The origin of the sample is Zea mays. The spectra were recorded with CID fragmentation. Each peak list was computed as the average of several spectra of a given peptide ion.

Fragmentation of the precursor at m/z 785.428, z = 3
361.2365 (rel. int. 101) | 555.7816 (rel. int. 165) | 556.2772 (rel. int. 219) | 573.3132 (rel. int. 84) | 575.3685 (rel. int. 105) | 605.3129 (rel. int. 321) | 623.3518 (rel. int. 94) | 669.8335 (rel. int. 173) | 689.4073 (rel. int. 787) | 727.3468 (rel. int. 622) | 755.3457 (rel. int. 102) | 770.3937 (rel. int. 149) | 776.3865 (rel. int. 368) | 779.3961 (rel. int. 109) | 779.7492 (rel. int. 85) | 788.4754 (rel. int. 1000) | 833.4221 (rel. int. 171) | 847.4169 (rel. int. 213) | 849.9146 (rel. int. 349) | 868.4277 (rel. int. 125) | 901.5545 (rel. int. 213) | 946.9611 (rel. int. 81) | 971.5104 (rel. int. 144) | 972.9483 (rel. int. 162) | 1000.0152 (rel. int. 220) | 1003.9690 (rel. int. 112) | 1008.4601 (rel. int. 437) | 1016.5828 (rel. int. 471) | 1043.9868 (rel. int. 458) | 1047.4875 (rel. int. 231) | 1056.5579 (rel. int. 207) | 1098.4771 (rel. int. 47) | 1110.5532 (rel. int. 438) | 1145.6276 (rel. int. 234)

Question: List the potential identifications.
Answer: {"EILGPDKDLEVEDIVNTLLTK": "99%"}

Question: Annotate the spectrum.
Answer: {"y3": 361.24, "b10(2+)": 555.78, "b10(2+) M+1": 556.28, "y10(2+)": 573.31, "y5": 575.37, "b11(2+)": 605.31, "b12(2+)": 669.83, "y6": 689.41, "b13(2+)": 727.35, "precursor-NH3(3+)": 779.75, "y7": 788.48, "b15(2+)": 833.42, "b8": 868.43, "y8": 901.55, "y17(2+)": 971.51, "y18(2+)": 1000.02, "y9": 1016.58, "y19(2+)": 1056.56, "b10": 1110.55, "y10": 1145.63}

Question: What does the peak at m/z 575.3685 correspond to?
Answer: The peak at m/z 575.3685 is the ion y5, which here means the last 5 residues (TLLTK), charge 1+.

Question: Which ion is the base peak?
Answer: For m/z 788.4754, the assignment is y7: the last 7 residues (VNTLLTK), charge 1+.

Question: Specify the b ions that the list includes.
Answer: b8, b10, b11, b12, b13 and b15.

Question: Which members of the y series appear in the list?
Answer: y3, y5, y6, y7, y8, y9, y10, y17, y18 and y19.